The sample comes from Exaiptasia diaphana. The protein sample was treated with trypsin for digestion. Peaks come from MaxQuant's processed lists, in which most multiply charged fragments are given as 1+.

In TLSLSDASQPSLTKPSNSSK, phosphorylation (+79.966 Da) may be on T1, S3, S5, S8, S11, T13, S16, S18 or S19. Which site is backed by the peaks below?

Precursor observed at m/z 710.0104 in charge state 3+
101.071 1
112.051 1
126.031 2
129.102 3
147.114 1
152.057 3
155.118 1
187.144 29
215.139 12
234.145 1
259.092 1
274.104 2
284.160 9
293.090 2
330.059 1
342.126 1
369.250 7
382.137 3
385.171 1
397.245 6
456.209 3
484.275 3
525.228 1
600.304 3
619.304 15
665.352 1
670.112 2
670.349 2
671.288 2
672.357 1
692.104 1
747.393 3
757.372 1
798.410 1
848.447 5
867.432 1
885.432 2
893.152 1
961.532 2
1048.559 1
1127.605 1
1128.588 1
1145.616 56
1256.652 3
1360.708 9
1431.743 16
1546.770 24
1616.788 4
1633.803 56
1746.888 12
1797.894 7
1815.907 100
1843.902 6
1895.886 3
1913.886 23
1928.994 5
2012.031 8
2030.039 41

b2 at 215.139 and y18 at 1913.886 can be explained by S3 but not by T1. The ions b3 at 382.137, y16 at 1633.803 and y17 at 1746.888 fit S3 and not S5. The modification must be on S3, not on S8, to fit y14 at 1431.743, y15 at 1546.770 and y16 at 1633.803. The answer is S3, corresponding to TLS(ph)LSDASQPSLTKPSNSSK.

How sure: very strong, 98%
Fragment annotation: 101.071: Imm-Q, 129.102: y1-H2O, 147.114: y1, 187.144: a2, 215.139: b2, 234.145: y2, 274.104: SDA internal, 284.160: b3-H3PO4, 382.137: b3, 397.245: b4-H3PO4, 484.275: b5-H3PO4, 619.304: y6, 747.393: y7, 757.372: b8-H3PO4, 798.410: b16-H3PO4²⁺, 848.447: y8, 885.432: b9-H3PO4, 961.532: y9, 1048.559: y10, 1127.605: y11-H2O, 1128.588: y11-NH3, 1145.616: y11, 1256.652: y12-NH3, 1360.708: y13, 1431.743: y14, 1546.770: y15, 1616.788: y16-NH3, 1633.803: y16, 1746.888: y17, 1815.907: y18-H3PO4, 1895.886: y18-H2O, 1913.886: y18, 1928.994: y19-H3PO4